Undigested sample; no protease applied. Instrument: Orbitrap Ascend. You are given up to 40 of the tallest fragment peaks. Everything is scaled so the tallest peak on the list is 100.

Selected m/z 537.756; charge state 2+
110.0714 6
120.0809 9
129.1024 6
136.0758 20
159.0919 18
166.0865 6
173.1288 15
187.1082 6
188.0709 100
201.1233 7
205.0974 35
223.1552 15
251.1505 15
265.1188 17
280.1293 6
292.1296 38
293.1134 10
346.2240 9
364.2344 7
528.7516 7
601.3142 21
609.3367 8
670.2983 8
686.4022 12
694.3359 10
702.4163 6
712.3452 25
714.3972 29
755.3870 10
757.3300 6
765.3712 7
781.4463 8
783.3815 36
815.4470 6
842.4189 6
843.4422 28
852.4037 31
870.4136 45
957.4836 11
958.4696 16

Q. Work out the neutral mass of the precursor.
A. By the relation M = (m/z − 1.00728) × 2, M is 1073.497 Da.

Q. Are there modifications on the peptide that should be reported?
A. Nope.

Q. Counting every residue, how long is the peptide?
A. A total of 10 residues.

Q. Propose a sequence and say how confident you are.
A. HIISGTCASW (prob. 0.99)

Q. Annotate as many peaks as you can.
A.
- 110.0714: immonium H
- 159.0919: immonium W
- 173.1288: int. IS-CO
- 201.1233: int. IS
- 205.0974: y(1)+
- 223.1552: a(2)+
- 251.1505: b(2)+
- 292.1296: y(2)+
- 346.2240: b(3)-H2O+
- 364.2344: b(3)+
- 528.7516: precursor-H2O++
- 609.3367: b(6)+
- 694.3359: b(7)-H2O+
- 712.3452: b(7)+
- 755.3870: a(8)+
- 765.3712: b(8)-H2O+
- 783.3815: b(8)+
- 842.4189: a(9)+
- 852.4037: b(9)-H2O+
- 870.4136: b(9)+